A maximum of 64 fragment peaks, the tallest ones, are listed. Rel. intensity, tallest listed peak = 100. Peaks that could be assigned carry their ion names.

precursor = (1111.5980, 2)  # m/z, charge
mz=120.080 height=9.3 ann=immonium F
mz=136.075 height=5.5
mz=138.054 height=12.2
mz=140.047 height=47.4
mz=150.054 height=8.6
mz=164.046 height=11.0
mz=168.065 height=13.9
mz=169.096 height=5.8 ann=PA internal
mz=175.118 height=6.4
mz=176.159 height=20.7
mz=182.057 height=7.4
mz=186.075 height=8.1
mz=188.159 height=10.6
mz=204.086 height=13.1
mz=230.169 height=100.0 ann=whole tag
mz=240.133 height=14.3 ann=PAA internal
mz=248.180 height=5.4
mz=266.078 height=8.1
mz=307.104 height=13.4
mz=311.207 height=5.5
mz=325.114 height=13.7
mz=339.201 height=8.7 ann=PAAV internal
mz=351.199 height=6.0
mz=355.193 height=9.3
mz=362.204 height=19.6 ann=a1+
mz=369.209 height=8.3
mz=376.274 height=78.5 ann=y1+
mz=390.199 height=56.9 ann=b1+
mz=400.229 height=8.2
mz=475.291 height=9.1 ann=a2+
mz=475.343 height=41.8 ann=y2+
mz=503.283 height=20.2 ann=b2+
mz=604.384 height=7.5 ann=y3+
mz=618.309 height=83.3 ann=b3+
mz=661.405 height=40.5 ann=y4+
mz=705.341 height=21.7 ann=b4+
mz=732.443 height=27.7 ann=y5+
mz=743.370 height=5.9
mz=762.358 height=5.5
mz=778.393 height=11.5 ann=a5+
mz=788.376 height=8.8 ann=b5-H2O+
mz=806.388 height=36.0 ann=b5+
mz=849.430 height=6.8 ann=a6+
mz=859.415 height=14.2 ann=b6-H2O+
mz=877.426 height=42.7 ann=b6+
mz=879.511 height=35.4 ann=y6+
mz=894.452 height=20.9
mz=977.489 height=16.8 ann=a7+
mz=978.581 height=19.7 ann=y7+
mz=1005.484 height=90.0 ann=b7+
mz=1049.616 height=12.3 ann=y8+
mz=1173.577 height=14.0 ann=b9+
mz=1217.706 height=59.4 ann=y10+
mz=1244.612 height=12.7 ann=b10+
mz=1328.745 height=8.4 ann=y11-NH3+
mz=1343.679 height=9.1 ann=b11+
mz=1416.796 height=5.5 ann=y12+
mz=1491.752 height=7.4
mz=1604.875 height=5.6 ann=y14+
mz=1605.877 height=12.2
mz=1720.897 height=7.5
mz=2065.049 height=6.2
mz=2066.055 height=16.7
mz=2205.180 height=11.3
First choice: [TMT6plex]-C[Carbamidomethyl]IDSTAQPAAVFAGEVK[TMT6plex], 0.99
Mods: a TMT 6/10/11-plex tag on the N-terminus, carbamidomethylation on C1 and a TMT 6/10/11-plex tag on K17
Chemical formula: C92[13C]8H162N22[15N]2O30S
Theoretical neutral mass: 2221.1818 Da
Precursor error: -0.2 ppm
Matched intensity: 74%
Bond coverage: 15 of 16
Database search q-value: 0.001
Taxon: Nematostella vectensis
Precursor neutral mass: 2221.181 Da
Termini: one end was not made by the enzyme
Order not shown by the fragments: P8-A9

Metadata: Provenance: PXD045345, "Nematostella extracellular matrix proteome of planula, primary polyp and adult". The specimen is from Nematostella vectensis. Recorded for this sample: material: decellularized mesoglea (extracellular matrix). Enzyme used for proteolysis: trypsin. Note that the instrument was Q Exactive.